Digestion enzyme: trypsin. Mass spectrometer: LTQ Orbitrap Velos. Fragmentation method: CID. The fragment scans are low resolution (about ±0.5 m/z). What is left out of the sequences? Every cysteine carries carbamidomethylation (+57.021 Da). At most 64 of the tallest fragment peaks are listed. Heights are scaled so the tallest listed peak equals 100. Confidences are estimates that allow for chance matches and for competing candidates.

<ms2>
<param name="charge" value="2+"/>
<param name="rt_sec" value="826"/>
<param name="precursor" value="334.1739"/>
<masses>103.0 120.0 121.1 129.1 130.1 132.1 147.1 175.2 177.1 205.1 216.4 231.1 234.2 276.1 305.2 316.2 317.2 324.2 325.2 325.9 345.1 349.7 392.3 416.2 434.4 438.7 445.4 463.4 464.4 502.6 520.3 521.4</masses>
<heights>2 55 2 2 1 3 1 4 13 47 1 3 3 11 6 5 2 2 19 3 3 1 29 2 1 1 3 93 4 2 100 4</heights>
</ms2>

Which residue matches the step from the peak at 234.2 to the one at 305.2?
The difference is 71.0, which corresponds to alanine (A), residue mass 71.0.

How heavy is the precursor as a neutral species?
Mass (neutral) 666.333 Da, computed as (m/z − 1.00728) × 2.

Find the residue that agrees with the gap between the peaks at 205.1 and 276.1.
For a gap of 71.0, the match is alanine (A), with residue mass 71.0.

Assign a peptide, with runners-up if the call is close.
1. FGASASK (almost certain, 99%)

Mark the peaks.
520.3 → y6
463.4 → y5
205.1 → b2
392.3 → y4
325.2 → precursor-H2O^2
177.1 → a2
276.1 → b3
305.2 → y3
464.4 → y5 13C
445.4 → y5-H2O
234.2 → y2
345.1 → b4-H2O
416.2 → b5-H2O
147.1 → y1

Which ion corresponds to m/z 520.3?
The signal at m/z 520.3 corresponds to y6, namely the last 6 residues (GASASK), charge 1+.

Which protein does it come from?
Malate dehydrogenase (BN1708_002270, A0A0G4KMJ3), residues 170 to 176; the same sequence is also encoded elsewhere (other genes: 2).

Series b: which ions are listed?
b2 and b3.

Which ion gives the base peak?
The identity of the m/z 520.3 peak is y6: the last 6 residues (GASASK), charge 1+.